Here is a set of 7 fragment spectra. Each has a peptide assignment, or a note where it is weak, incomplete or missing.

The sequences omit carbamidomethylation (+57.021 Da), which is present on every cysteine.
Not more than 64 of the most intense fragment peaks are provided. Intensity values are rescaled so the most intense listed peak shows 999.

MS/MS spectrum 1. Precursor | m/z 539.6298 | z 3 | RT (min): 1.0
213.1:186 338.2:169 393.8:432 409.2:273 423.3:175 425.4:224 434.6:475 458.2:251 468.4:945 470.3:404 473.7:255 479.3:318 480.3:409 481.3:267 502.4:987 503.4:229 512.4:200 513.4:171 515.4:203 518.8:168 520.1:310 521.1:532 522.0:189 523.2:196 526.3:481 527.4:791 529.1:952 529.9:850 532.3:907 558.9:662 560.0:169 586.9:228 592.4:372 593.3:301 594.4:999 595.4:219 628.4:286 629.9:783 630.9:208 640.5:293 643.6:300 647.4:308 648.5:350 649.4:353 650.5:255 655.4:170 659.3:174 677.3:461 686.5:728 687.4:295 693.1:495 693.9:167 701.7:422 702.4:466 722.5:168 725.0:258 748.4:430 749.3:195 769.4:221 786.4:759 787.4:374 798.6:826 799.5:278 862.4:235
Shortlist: {"IVTNNLNVANTLMAK selected as M+1": 0.75}
Explained peaks:
677.3,y6
748.4,y7
702.4,y13++
213.1,b2
655.4,b6
769.4,b7
434.6,b8++
470.3,b9++
527.4,b10++
659.3,y6-H2O
749.3,y7 isotope

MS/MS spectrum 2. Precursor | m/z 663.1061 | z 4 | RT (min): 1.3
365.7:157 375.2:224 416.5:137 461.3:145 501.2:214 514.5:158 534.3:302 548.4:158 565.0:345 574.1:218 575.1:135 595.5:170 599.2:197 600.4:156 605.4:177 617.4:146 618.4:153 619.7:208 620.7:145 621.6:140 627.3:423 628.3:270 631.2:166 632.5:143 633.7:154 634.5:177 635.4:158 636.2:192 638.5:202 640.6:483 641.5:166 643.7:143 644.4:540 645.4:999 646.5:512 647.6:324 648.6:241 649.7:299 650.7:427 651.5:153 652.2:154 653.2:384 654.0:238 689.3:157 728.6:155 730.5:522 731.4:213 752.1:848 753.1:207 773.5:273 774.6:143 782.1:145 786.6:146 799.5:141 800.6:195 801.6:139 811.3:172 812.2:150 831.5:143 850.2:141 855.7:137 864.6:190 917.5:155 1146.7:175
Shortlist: {"LAYLSQQLTQPAPPLPVTPVPDM(+15.99)R selected as M+1": 0.65, "LAYLSQQLTQPAPPLPVTPVP(+15.99)DMR selected as M+1": 0.15, "LAYLSQQLTQPAPPLPVTP(+15.99)VPDMR selected as M+1": 0.10}
The site of the modification is ambiguous.
Explained peaks for the leading candidate:
534.3,y4
730.5,y6
831.5,y7
514.5,y9++
752.1,y14++
461.3,b4
548.4,b5
917.5,b8
1146.7,b10
731.4,y6 isotope

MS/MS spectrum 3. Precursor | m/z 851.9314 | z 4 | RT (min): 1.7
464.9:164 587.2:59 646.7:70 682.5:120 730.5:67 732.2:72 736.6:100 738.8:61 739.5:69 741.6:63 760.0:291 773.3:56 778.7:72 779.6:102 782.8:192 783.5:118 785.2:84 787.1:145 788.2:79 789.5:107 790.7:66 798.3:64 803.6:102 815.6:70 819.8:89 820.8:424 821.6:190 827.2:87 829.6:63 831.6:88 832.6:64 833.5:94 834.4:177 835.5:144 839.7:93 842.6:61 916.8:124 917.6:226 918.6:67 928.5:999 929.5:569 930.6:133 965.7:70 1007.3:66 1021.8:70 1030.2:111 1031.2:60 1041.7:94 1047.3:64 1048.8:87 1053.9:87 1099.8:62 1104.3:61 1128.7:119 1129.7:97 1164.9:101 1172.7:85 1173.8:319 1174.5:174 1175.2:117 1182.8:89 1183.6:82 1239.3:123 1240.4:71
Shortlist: {"(+42.01)-HHQTYVNNANAALENLPEFASLPVEELITK": 0.30}
Explained peaks:
732.2,y6
831.6,y7
928.5,y8
464.9,y8++
1041.7,y9
1128.7,y10
787.1,y14++
682.5,b12++
803.6,b14++
1030.2,b18++
760.0,b20+++
1182.8,b21++
1239.3,b22++
1173.8,b21-H2O++
929.5,y8 isotope
1129.7,y10 isotope

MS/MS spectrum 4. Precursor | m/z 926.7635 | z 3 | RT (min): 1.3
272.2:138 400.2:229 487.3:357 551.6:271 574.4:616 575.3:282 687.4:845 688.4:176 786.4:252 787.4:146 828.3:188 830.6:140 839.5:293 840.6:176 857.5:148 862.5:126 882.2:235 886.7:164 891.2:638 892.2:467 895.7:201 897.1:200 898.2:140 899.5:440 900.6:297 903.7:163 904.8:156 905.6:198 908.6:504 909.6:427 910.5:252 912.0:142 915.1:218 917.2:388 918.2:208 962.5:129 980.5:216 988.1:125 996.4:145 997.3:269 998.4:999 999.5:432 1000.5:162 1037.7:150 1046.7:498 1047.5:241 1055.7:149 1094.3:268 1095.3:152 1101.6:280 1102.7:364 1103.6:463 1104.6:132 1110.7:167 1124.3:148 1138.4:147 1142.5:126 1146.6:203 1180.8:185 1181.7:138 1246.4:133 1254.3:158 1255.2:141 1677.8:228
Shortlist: {"VLGEN(+0.98)GQEAVGSM(+15.99)GDDTPFAVLSSQPR": 0.85, "VLGENGQ(+0.98)EAVGSM(+15.99)GDDTPFAVLSSQPR": 0.05}
The site of the modification is ambiguous.
Modified residues: deamidation on N5 and oxidation on M13 | Residues the ladder does not order: V1-E8, M13-T17, P18-F19, P26-R27
Explained peaks for the leading candidate:
272.2,y2
400.2,y3
487.3,y4
574.4,y5
687.4,y6
786.4,y7
857.5,y8
1101.6,y10
551.6,y10++
862.5,y16++
891.2,y17++
828.3,b8
899.5,b9
998.4,b10
1055.7,b11
1142.5,b12
1677.8,b17
997.3,b20++
1046.7,b21++
1102.7,b22++
1146.6,b23++
1254.3,b25++
980.5,b10-H2O
830.6,b17-H2O++
988.1,b20-H2O++
839.5,b17++ or y8-H2O
1037.7,b21-H2O++ or b11-H2O
575.3,y5 isotope
688.4,y6 isotope
787.4,y7 isotope
900.6,b9 isotope
999.5,b10 isotope

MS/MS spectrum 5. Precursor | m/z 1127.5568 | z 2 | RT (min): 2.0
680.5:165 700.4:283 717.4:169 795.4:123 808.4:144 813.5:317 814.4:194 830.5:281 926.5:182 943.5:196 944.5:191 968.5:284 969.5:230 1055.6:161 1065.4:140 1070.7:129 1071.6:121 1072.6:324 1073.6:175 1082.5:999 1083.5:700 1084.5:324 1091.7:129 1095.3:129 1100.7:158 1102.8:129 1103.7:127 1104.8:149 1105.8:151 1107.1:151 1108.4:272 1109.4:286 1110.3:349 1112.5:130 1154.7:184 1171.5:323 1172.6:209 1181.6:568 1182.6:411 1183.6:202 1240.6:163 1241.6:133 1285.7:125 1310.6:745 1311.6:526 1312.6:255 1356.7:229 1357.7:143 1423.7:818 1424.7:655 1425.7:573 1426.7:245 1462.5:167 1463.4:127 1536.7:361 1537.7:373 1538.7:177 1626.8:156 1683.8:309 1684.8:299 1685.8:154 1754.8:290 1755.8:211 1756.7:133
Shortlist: {"IDGNVAFILEVNCQTDFVAK selected as M+1": 0.80}
Explained peaks:
680.5,y6
808.4,y7
968.5,y8
1082.5,y9
1181.6,y10
1310.6,y11
1423.7,y12
1536.7,y13
1683.8,y14
1754.8,y15
1070.7,y19++
717.4,b7
830.5,b8
943.5,b9
1072.6,b10
1171.5,b11
1285.7,b12
700.4,b7-NH3
813.5,b8-NH3
926.5,b9-NH3
1055.6,b10-NH3
1154.7,b11-NH3
814.4,b8-NH3 isotope
1073.6,b10 isotope
1083.5,y9 isotope
1172.6,b11 isotope
1182.6,y10 isotope
1311.6,y11 isotope
1424.7,y12 isotope
1537.7,y13 isotope
1684.8,y14 isotope
1755.8,y15 isotope

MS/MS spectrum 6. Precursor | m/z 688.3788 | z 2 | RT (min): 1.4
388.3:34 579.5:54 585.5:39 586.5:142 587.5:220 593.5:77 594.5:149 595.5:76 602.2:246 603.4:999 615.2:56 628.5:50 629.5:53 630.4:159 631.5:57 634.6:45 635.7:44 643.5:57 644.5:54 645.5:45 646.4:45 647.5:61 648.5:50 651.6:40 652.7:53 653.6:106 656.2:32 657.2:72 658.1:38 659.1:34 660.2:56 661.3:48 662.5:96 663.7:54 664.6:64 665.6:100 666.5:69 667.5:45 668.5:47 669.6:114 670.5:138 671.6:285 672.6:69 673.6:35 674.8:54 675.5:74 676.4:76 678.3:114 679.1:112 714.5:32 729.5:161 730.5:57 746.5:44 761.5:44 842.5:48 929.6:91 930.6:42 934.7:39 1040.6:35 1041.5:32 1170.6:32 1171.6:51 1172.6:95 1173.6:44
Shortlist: {"GLP(+15.99)YSIVNQALGK": 0.75}
Explained peaks:
388.3,y4
630.4,y6
729.5,y7
929.6,y9
603.4,y11++
647.5,b6
746.5,b7
1172.6,b11
594.5,y11-H2O++
629.5,b6-H2O
631.5,y6 isotope
730.5,y7 isotope
930.6,y9 isotope
1173.6,b11 isotope

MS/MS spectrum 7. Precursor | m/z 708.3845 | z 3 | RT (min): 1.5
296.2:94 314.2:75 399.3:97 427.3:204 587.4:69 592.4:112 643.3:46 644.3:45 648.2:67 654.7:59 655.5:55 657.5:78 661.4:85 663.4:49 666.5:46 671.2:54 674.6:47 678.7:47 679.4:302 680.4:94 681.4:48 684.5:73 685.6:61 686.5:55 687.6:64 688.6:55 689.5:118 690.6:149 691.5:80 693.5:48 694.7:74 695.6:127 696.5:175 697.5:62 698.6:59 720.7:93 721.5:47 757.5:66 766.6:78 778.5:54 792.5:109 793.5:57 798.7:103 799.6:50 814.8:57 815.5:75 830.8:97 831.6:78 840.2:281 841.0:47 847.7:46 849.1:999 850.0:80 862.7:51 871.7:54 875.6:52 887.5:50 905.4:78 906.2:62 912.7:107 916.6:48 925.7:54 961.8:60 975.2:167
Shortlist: {"LSIIPQYTLNSTLSW(+3.99)QVR": 0.40}
Explained peaks:
592.4,y4
679.4,y5
792.5,y6
849.1,y14++
314.2,b3
427.3,b4
815.5,b7
916.6,b8
975.2,b17++
661.4,y5-H2O
840.2,y14-H2O++
296.2,b3-H2O
680.4,y5 isotope
793.5,y6 isotope

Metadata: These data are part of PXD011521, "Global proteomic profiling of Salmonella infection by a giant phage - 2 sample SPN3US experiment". Digestion protease: trypsin. Recorded on LTQ Orbitrap Velos. Fragment tolerance: 0.5 m/z.